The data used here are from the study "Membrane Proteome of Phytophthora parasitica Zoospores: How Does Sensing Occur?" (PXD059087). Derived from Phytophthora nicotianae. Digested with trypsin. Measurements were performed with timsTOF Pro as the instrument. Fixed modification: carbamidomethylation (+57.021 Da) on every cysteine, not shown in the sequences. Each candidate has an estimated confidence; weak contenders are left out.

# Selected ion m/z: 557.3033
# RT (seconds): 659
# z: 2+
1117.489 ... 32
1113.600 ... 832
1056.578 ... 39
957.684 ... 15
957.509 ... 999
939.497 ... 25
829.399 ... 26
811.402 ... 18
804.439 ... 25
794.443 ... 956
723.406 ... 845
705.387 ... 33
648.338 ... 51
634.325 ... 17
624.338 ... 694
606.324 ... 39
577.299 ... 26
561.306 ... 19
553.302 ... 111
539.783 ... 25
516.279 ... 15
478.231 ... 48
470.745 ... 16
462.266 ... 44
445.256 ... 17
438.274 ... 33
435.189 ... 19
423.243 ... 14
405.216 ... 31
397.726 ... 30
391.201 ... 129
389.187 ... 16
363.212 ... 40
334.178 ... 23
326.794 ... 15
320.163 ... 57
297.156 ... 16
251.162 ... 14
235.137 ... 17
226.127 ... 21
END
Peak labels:
  438.274 y3
  553.302 y4
  624.338 y5
  723.406 y6
  794.443 y7
  397.726 y7++
  957.509 y8
  1056.578 y9
  320.163 b3
  391.201 b4
  561.306 b6
  606.324 y5-H2O
  939.497 y8-H2O
  470.745 y8-NH3++
  1113.600 precursor
  334.178 int VYA
  405.216 int YAVA
  478.231 int ADKY
Likeliest peptide: GVYAVADKYK - 0.99
Modifications: none; Elemental formula: C52H80N12O15; Monoisotopic mass: 1112.5866 Da; Precursor error: +4.9 ppm; Explained intensity: 91%; Cleavages seen: 7 of 9; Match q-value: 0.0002; Precursor neutral mass: 1112.592 Da; Stretches of unproven order: K8-K10